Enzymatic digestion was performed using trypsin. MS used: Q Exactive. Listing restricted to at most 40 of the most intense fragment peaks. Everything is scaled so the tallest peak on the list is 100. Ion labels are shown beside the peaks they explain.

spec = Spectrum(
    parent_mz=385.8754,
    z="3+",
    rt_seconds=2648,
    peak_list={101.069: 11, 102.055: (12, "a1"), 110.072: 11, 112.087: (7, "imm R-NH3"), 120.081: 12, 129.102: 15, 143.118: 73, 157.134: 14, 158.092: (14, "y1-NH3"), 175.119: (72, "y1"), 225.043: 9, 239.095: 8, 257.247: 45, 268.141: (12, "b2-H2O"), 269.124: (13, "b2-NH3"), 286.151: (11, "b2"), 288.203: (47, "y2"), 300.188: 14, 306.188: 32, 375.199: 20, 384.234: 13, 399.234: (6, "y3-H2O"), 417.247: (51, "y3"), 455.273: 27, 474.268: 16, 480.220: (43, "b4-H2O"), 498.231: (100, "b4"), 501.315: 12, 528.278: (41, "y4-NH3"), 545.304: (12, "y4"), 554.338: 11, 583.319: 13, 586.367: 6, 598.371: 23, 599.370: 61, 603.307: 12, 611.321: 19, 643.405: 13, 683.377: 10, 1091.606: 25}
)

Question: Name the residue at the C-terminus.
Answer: Residue: arginine (R).

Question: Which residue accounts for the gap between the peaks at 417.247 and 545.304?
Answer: The spacing of 128.057 matches glutamine (Q), whose residue mass is 128.059.

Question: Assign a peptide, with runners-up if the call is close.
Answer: ERPDLQELR (99%)

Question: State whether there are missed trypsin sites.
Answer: Missed cleavages: none.